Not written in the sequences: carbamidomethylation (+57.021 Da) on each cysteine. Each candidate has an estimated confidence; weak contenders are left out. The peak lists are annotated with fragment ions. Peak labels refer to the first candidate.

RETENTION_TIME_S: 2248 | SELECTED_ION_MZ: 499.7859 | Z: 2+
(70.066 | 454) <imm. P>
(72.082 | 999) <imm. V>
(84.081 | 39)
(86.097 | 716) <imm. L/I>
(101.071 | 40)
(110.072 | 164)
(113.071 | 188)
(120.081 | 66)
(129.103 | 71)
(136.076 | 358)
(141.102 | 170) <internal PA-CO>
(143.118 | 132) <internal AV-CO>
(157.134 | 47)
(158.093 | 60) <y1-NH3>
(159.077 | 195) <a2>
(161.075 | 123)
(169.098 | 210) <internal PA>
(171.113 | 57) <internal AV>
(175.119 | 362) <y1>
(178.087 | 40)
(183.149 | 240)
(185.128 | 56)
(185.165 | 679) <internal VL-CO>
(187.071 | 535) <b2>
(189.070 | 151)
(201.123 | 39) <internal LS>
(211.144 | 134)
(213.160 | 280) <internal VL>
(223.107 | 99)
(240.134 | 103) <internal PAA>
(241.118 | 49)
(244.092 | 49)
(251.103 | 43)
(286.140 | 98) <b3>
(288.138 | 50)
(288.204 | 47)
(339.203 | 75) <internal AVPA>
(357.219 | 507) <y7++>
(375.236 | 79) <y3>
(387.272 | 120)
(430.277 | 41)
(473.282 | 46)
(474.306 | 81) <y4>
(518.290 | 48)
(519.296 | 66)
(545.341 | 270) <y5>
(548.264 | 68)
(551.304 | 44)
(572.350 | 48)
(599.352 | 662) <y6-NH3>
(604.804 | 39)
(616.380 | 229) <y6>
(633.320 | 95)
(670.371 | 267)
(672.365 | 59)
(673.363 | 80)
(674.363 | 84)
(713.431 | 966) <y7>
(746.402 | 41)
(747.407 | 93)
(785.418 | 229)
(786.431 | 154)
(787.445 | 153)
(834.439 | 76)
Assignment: DAVPAAVLSR, 99%
Modifications: none | Molecular formula: C43H75N13O14 | Explained intensity: 67% | Bond coverage: 7 of 9 | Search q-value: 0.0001 | Protein's organism: Frankia alni | Order not fixed by the main ion series: D1-A2, L8-S9

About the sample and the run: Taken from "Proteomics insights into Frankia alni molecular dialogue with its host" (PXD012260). The sample was obtained from Frankia alni ACN14a. Proteomic profiling of the nitrogen-fixing actinobacterium Frankia alni ACN14a to define proteins involved in its molecular dialogue with its actinorhizal plant host. Conditions of this sample: strain: ACN14a. Proteins were digested with trypsin. Spectrometer: Q Exactive.